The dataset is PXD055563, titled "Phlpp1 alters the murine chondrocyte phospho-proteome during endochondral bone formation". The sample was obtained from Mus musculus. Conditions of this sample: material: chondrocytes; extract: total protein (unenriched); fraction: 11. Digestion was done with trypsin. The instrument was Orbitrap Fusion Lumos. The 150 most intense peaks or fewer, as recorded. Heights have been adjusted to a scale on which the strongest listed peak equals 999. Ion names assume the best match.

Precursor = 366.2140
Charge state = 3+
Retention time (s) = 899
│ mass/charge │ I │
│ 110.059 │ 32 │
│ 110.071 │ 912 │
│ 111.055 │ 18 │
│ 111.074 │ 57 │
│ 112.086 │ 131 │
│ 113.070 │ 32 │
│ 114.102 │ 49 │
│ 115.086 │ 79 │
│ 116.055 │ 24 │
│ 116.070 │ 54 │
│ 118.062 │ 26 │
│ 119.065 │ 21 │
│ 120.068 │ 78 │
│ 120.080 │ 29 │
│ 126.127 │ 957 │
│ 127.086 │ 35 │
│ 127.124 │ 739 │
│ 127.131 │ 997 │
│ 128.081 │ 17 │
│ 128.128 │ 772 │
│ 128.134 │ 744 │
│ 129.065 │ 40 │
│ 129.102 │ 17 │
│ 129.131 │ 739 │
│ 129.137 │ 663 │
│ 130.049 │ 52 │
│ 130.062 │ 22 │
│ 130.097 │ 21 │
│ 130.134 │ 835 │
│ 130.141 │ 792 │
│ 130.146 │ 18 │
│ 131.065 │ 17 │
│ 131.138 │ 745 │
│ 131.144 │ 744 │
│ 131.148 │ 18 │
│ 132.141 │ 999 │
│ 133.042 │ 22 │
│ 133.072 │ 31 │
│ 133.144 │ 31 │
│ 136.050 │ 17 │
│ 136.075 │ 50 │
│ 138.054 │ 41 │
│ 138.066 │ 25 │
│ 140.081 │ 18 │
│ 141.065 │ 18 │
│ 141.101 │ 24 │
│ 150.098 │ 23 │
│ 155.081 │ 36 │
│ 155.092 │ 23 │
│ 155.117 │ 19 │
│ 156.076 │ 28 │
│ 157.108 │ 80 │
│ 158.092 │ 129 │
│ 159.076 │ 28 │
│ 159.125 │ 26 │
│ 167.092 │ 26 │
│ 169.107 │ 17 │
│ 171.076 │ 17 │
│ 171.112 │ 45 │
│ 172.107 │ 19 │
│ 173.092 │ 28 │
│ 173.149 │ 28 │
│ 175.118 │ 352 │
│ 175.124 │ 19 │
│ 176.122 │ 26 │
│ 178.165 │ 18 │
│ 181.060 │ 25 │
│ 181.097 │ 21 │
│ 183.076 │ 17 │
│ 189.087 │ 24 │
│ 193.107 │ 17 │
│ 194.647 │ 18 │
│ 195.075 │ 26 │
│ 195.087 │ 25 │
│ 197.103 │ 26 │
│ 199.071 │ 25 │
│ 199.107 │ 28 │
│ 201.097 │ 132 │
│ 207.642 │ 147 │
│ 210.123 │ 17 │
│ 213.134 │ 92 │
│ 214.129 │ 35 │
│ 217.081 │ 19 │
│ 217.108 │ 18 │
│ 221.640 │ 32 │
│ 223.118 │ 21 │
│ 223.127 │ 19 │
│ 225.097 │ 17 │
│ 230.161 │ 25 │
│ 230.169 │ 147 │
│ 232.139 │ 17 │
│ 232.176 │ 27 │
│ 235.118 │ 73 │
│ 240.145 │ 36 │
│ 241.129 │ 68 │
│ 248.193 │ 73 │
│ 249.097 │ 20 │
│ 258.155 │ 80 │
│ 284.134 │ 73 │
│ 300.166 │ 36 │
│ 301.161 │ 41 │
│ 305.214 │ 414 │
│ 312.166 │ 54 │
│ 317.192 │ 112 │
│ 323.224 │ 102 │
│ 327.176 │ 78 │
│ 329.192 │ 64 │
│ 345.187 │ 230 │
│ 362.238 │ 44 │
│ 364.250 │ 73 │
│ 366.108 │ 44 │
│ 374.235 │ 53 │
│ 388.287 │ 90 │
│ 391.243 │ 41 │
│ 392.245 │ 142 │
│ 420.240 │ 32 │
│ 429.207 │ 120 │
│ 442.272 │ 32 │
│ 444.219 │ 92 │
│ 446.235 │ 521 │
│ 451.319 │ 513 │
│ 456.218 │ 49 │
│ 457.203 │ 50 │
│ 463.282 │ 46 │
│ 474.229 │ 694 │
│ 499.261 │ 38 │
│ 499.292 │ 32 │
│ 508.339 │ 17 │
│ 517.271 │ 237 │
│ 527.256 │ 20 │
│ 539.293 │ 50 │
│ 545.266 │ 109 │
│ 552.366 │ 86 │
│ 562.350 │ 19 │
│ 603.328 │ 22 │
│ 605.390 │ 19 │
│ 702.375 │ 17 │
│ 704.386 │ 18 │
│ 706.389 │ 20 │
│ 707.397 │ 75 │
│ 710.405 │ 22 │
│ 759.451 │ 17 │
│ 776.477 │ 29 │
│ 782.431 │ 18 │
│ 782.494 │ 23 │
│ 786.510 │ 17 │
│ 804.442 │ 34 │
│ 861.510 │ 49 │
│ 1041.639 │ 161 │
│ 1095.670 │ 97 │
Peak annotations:
112.09: immonium R-NH3
126.13: reporter
127.12: reporter
127.13: reporter
128.13: reporter
128.13: reporter
129.13: reporter
129.14: reporter
130.13: reporter
130.14: reporter
130.15: reporter
131.14: reporter
131.14: reporter
131.15: reporter
132.14: reporter
133.14: reporter
230.16: a2
240.15: b2-H2O
241.13: b2-NH3
258.16: b2
305.21: whole tag
317.19: a3
327.18: b3-H2O
345.19: b3
420.24: y5++
446.24: a4
451.32: y1
456.22: b4-H2O
457.20: b4-NH3
474.23: b4
517.27: a5
527.26: b5-H2O
545.27: b5
552.37: y2
605.39: y3-H2O
Interpretation: RTSEATK[TMTpro]
ID confidence: very strong, 98%
Modified residues: a TMTpro tag on K7
Precursor mass error: -0.6 ppm
Matched intensity: 69%
Backbone bonds with an ion: 5 of 6
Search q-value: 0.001
Organism: Mus musculus
Neutral mass: 1095.620 Da